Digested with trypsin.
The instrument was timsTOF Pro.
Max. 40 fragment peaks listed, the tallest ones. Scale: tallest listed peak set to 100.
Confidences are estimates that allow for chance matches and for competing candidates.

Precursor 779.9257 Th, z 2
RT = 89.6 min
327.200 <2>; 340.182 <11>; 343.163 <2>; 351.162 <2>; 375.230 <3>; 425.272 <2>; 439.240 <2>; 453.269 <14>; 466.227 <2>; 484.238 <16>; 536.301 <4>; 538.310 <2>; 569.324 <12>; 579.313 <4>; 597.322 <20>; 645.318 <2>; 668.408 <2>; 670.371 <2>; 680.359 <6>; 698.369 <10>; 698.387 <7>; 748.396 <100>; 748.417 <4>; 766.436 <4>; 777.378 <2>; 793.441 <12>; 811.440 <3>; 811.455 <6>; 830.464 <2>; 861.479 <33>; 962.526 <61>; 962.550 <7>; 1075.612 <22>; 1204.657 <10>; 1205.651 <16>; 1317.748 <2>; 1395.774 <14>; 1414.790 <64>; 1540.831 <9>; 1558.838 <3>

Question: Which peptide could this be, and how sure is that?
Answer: GSPLEITLPFELSR
Confidence in the match: 0.99
Competing matches: nothing close

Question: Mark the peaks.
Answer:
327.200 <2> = unknown; 340.182 <11> = unknown; 343.163 <2> = unknown; 351.162 <2> = unknown; 375.230 <3> = y3; 425.272 <2> = ITLP internal; 439.240 <2> = unknown; 453.269 <14> = PLEI internal; 466.227 <2> = b5-H2O; 484.238 <16> = b5; 536.301 <4> = unknown; 538.310 <2> = y9 2+; 569.324 <12> = a6; 579.313 <4> = b6-H2O; 597.322 <20> = b6; 645.318 <2> = unknown; 668.408 <2> = unknown; 670.371 <2> = a7; 680.359 <6> = b7-H2O; 698.369 <10> = b7; 698.387 <7> = unknown; 748.396 <100> = y6; 748.417 <4> = unknown; 766.436 <4> = unknown; 777.378 <2> = unknown; 793.441 <12> = b8-H2O; 811.440 <3> = unknown; 811.455 <6> = b8; 830.464 <2> = unknown; 861.479 <33> = y7; 962.526 <61> = y8; 962.550 <7> = unknown; 1075.612 <22> = y9; 1204.657 <10> = y10; 1205.651 <16> = unknown; 1317.748 <2> = y11; 1395.774 <14> = unknown; 1414.790 <64> = y12; 1540.831 <9> = unknown; 1558.838 <3> = prec

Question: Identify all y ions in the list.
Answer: y3, y6, y7, y8, y9, y10, y11 and y12.